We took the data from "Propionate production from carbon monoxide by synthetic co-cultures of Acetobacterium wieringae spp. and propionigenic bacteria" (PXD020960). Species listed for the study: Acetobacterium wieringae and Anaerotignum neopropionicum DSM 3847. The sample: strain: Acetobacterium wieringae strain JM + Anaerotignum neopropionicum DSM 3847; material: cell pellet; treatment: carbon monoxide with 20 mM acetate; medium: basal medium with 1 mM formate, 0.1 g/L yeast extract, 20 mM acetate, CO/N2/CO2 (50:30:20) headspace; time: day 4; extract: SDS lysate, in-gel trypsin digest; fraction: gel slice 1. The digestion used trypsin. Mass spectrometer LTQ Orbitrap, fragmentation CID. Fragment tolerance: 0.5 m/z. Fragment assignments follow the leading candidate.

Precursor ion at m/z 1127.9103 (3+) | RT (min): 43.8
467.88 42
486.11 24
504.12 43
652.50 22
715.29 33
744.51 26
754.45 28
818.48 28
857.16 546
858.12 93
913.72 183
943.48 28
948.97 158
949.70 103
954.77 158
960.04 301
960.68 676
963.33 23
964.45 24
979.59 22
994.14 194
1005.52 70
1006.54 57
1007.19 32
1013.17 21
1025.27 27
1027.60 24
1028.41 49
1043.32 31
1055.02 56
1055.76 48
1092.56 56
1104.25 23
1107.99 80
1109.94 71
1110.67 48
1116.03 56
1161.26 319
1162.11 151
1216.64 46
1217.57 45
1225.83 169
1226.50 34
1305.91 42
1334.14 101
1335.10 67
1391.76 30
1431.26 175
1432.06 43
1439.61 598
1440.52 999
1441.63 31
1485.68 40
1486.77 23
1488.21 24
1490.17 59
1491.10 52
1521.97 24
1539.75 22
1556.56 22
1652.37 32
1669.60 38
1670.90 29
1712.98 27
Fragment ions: {"y7": 818.48, "y11++": 652.50, "y15": 1712.98, "y15++": 857.16, "y16++": 913.72, "y17++": 948.97, "y18++": 1005.52, "y21++": 1161.26, "y22++": 1225.83, "y23++": 1305.91, "y24++": 1334.14, "y26++": 1439.61, "y26+++": 960.68, "y27+++": 994.14, "b5": 504.12, "b7": 715.29, "b14": 1485.68, "b15": 1556.56, "b16": 1669.60, "b5-H2O": 486.11, "b10-H2O": 1043.32, "b14 isotope": 1486.77}
What it could be:
  EGDTTPNGC(cam)EPDVIALPQAIDTIRPIYQVAK | 90%
Modifications: carbamidomethylation on C9
Elemental formula: C147H237N39O50S
Precursor error: +5.0 ppm
Share of listed intensity explained: 50%
Backbone bonds with an ion: 12 of 30
Source protein: Molybdopterin-dependent oxidoreductase (FXB42_00785, A0A5D0WV60)
Location: 569-599
Organism: Acetobacterium wieringae
Residues whose order the peaks leave open: E1-T4, P6-N7, P11-V13, P17-I20, D21-R24, P25-K31